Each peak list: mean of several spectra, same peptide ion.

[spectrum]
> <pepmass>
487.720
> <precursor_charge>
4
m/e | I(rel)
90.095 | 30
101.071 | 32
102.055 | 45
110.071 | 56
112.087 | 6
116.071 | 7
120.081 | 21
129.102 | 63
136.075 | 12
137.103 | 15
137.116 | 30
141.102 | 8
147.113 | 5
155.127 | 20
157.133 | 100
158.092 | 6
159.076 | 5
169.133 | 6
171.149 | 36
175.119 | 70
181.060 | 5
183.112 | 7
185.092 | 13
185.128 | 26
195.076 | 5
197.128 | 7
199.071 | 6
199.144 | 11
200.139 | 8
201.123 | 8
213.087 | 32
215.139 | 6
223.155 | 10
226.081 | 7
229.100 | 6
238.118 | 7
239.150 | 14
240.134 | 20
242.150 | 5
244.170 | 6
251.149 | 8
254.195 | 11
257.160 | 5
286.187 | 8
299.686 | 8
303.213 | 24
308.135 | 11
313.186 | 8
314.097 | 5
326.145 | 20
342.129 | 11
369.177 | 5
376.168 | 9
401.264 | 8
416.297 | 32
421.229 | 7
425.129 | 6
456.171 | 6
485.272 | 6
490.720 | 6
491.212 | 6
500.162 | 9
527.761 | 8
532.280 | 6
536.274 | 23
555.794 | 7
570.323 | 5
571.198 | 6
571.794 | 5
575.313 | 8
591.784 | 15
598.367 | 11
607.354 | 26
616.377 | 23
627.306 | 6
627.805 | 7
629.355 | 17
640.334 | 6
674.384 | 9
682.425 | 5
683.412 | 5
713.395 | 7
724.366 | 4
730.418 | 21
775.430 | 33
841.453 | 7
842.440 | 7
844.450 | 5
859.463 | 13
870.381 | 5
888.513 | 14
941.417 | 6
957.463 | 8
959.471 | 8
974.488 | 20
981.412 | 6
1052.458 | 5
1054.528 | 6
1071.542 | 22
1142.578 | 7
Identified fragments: 102.055 -> a1, 112.087 -> immonium R-NH3, 158.092 -> y1-NH3, 175.119 -> y1, 200.139 -> y3-NH3++, 215.139 -> a2, 244.170 -> y4++, 286.187 -> y2-NH3, 299.686 -> y5-H2O++, 303.213 -> y2, 342.129 -> int. PDE, 416.297 -> y3, 421.229 -> y7-H2O++, 456.171 -> int. PDEN, 527.761 -> y9-NH3++, 536.274 -> y9++, 571.794 -> y10++, 598.367 -> y5-H2O, 616.377 -> y5, 713.395 -> y6-NH3, 730.418 -> y6, 841.453 -> y7-H2O, 842.440 -> y7-NH3, 859.463 -> y7, 957.463 -> y8-NH3, 974.488 -> y8, 1071.542 -> y9, 1142.578 -> y10
Candidate sequences:
1) ELGEM(ox)DDAPDENEALKR (high, 99%)
PTMs: oxidation on M5; Molecular formula: C78H126N22O34S; Calculated mass: 1946.8528 Da

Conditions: Source organism: Escherichia coli. Fragmentation method: HCD.